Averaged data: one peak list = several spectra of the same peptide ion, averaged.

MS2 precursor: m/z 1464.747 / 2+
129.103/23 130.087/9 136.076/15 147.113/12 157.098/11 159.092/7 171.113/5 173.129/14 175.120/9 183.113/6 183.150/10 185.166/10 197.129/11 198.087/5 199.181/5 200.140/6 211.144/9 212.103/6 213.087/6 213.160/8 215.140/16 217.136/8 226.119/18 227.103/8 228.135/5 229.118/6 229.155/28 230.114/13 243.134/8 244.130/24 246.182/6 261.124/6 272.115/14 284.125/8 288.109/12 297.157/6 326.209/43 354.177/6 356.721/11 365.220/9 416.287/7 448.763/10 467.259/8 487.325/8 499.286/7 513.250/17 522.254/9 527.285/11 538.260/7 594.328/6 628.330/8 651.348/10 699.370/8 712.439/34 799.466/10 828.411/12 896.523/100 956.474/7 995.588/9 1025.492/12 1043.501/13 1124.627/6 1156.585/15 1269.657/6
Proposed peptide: VEAEQSLITVEGDKASM(+15.99)EVPSPQAGIVK
Certainty: very likely, 90%
Modified residues: oxidation on M17; Matched intensity: 38%; Bond coverage: 10 of 27; Protein match: Dihydrolipoyllysine-residue acetyltransferase component of pyruvate dehydrogenase complex (aceF, P06959)
Assigned peaks:
mz,ion
147.113,y1
246.182,y2
416.287,y4
487.325,y5
712.439,y7
799.466,y8
896.523,y9
995.588,y10
1124.627,y11
229.118,b2
129.103,y1-H2O
130.087,y1-NH3
229.155,y2-NH3
828.411,y16-NH3^2+
297.157,PQA internal
354.177,PQAG internal
467.259,PQAGI internal
538.260,PSPQAG internal

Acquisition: Taxonomy: Escherichia coli. Fragmentation mode: HCD.